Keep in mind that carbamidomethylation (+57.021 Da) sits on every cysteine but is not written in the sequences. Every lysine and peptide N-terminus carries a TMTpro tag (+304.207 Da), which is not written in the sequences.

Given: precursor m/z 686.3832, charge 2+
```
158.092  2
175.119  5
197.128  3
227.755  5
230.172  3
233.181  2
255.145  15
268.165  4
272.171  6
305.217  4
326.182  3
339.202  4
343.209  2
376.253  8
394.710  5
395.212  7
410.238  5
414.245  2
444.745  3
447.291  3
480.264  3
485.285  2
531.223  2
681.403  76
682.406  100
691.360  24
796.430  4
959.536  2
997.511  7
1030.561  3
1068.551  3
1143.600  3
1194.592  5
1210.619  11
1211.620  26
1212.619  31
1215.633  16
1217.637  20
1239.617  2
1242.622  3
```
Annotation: 175.119: y1, 272.171: y2, 343.209: y3, 414.245: y4, 485.285: y5, 681.403: y7, 796.430: y8, 376.253: b1, 447.291: b2, 691.360: b4, 158.092: y1-NH3, 255.145: y2-NH3, 326.182: y3-NH3, 268.165: int. PVA, 339.202: int. PVAA, 410.238: int. PVAAA, 305.217: intact tag
Proposed peptides:
#1 AAEDPVAAAPR (almost certain, 99%)
Mods: only the fixed ones; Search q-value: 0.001; Measured neutral mass: 1370.752 Da

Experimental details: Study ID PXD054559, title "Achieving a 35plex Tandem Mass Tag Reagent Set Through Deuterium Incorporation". Sample origin: Homo sapiens. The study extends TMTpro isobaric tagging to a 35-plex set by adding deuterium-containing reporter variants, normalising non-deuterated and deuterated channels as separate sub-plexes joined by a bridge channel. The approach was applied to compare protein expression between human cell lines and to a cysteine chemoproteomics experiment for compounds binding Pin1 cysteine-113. Enzyme used for proteolysis: trypsin. Acquired with HCD fragmentation.